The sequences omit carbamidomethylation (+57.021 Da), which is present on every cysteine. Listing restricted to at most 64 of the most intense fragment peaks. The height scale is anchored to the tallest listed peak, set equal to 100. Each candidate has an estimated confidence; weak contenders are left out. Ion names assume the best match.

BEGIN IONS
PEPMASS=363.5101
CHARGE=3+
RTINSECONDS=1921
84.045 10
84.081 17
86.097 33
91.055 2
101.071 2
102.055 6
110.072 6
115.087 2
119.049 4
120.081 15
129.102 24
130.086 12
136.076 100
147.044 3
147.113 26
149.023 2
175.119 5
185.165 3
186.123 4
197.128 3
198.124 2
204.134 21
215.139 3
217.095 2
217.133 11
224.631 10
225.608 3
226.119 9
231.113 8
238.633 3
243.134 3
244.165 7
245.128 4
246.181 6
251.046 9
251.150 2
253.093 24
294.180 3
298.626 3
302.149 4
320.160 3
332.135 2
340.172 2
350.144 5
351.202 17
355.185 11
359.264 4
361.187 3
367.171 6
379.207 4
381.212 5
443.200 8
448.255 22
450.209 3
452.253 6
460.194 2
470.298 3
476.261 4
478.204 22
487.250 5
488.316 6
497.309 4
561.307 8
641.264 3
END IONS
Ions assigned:
147.11 y1+ +K
204.13 y2+ +G
351.20 y3+ +F
448.26 y4+ +P
224.63 y4++
487.25 y8++
253.09 b2+ +DH
350.14 b3+ +P
478.20 b4+ +Q
641.26 b5+ +Y
443.20 b7++ +PF
129.10 y1-H2O+
130.09 y1-NH3+
186.12 y2-H2O+
332.14 b3-H2O+
460.19 b4-H2O+
450.21 a4+
198.12 int PQ-CO
217.13 int PF-CO
226.12 int PQ
245.13 int PF
302.15 int PFG
84.05 imm Q-NH3
84.08 imm K-NH3
101.07 imm Q
110.07 imm H
120.08 imm F
136.08 imm Y
Candidates, best first:
1. DHPQYPFGK 99%
Mods: none; Elemental formula: C51H69N13O14; Calculated monoisotopic mass: 1087.5087 Da; Precursor mass error: -0.2 ppm; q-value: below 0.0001; Protein: NADP-dependent oxidoreductase domain-containing protein (100116032, A0A7M7G397); Neutral mass: 1087.508 Da; Residues the ladder does not order: none

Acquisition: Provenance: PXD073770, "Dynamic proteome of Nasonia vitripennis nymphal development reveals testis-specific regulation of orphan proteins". The sample under study is from Nasonia vitripennis. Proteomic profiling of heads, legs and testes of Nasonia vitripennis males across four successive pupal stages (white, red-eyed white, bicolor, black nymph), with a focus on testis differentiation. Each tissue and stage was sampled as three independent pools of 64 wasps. The digestion used trypsin. These spectra were measured on Q Exactive HF.